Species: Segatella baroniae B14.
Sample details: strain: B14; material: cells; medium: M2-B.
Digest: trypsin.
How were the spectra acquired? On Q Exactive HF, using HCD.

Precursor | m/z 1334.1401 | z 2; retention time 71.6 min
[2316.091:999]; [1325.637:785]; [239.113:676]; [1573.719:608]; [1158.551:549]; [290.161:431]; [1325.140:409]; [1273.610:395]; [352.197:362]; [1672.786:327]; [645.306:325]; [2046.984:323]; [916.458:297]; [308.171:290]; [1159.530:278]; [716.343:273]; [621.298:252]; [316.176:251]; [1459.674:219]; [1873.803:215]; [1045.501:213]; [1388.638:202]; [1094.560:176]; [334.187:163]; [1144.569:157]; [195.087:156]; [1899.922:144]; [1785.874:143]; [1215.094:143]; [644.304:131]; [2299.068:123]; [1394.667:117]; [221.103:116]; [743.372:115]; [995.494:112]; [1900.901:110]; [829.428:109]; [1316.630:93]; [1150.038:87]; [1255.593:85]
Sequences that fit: {"HTIPGDFNLVNADEVESLAGGNANGR": "99%"}
Calculated mass: 2666.2685 Da | Precursor error: -1.1 ppm | Bond coverage: 16 of 25 | Source protein: 2-dehydro-3-deoxygluconokinase (PBR_1316, D8DWR0) | Position in protein: 312-337 | Precursor neutral mass: 2666.266 Da
Identified fragments:
[2316.091:999] y23; [1325.637:785] prec-NH3^2+; [239.113:676] b2; [1573.719:608] y16; [1158.551:549] y23^2+; [290.161:431] unassigned; [1325.140:409] prec-H2O^2+; [1273.610:395] y13; [352.197:362] b3; [1672.786:327] y17; [645.306:325] y7; [2046.984:323] y20; [916.458:297] y10; [308.171:290] unassigned; [1159.530:278] unassigned; [716.343:273] y8; [621.298:252] b6; [316.176:251] unassigned; [1459.674:219] y15; [1873.803:215] unassigned; [1045.501:213] y11; [1388.638:202] y14; [1094.560:176] b10; [334.187:163] b3-H2O; [1144.569:157] y12; [195.087:156] unassigned; [1899.922:144] y19; [1785.874:143] y18; [1215.094:143] y24^2+; [644.304:131] PGDFNL internal; [2299.068:123] y23-NH3; [1394.667:117] b13; [221.103:116] b2-H2O; [743.372:115] unassigned; [995.494:112] b9; [1900.901:110] unassigned; [829.428:109] y9; [1316.630:93] unassigned; [1150.038:87] y23-NH3^2+; [1255.593:85] y13-H2O